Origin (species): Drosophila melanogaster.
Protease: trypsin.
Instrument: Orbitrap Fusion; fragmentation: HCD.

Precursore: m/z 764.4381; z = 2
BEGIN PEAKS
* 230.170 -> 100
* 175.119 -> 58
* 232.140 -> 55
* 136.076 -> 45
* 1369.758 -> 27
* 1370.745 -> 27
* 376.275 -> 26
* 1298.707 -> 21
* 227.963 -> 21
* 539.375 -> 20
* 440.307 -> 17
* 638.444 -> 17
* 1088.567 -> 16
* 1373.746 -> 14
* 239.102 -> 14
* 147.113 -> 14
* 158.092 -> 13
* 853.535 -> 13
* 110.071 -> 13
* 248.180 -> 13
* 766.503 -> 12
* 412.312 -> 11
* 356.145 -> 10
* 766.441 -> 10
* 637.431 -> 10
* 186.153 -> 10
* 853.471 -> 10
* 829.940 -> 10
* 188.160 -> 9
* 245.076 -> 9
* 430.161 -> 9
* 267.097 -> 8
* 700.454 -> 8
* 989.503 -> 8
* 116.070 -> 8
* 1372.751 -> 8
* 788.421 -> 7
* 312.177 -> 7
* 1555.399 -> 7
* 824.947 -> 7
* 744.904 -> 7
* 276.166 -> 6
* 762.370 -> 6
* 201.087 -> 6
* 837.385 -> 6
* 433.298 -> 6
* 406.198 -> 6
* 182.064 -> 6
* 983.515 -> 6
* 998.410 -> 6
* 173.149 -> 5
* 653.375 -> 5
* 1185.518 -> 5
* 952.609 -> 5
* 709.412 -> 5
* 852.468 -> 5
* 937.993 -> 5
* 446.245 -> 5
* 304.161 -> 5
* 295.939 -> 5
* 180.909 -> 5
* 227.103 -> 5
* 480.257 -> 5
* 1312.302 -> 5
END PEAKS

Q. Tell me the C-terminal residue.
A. It is arginine (R).

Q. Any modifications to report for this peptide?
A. Yep: a TMT 6/10/11-plex tag on the N-terminus.

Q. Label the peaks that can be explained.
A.
m/z 175.12: y1
m/z 232.14: y2
m/z 762.37: y7
m/z 989.50: y9
m/z 1088.57: y10
m/z 440.31: b2
m/z 539.38: b3
m/z 638.44: b4
m/z 766.50: b5
m/z 853.54: b6
m/z 952.61: b7
m/z 158.09: y1-NH3
m/z 412.31: a2
m/z 230.17: tag ion

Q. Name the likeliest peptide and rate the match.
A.
  (+229.16)-PIVVQSVQTDGR | almost certain, 99%

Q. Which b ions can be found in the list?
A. b2, b3, b4, b5, b6 and b7.

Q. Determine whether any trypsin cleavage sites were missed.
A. No, none.

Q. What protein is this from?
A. Large ribosomal subunit protein mL37 (CG6547-RA, B3DNM7), residues 334 to 345 (not unique: other genes encoding it, 1).

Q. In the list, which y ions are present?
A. y1, y2, y7, y9 and y10.